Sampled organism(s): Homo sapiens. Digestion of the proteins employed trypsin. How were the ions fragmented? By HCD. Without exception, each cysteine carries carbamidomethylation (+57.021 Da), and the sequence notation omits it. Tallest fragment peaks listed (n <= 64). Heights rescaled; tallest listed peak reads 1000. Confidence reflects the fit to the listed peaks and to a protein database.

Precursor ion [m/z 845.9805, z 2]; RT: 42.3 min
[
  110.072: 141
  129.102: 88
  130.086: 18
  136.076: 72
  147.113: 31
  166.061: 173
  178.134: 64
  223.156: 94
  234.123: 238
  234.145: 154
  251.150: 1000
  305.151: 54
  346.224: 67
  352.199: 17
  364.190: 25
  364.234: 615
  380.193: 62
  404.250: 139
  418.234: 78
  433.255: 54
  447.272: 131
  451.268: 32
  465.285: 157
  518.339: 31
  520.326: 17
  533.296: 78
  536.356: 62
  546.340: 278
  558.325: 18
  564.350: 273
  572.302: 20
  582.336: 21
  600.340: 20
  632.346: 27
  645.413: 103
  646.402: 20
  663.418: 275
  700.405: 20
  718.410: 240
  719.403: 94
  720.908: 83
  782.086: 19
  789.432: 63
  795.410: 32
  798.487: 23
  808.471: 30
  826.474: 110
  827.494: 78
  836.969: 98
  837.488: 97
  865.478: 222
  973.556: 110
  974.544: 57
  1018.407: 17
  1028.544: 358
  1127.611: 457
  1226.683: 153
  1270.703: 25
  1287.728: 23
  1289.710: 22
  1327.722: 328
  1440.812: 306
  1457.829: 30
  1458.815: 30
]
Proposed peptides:
  IHLTVVYFGKEGLSK	0.99
Elemental formula: C80H127N19O21; Monoisotopic mass: 1689.9454 Da; Explained intensity: 82%; Bonds covered: 12 of 14; Taxon: Homo sapiens; Precursor neutral mass: 1689.946 Da
Annotation: 147.113 [y1], 234.145 [y2], 404.250 [y4], 533.296 [y5], 718.410 [y7], 865.478 [y8], 1028.544 [y9], 1127.611 [y10], 1226.683 [y11], 1327.722 [y12], 1440.812 [y13], 720.908 [y13(2+)], 789.432 [y14(2+)], 251.150 [b2], 364.234 [b3], 465.285 [b4], 564.350 [b5], 663.418 [b6], 826.474 [b7], 973.556 [b8], 1457.829 [b13], 129.102 [y1-18], 130.086 [y1-17], 700.405 [y7-18], 346.224 [b3-18], 447.272 [b4-18], 546.340 [b5-18], 645.413 [b6-18], 808.471 [b7-18], 223.156 [a2], 536.356 [a5], 798.487 [a7], 836.969 [p-18(2+)], 352.199 [internal-HLT], 451.268 [internal-HLTV], 110.072 [Imm-H], 136.076 [Imm-Y]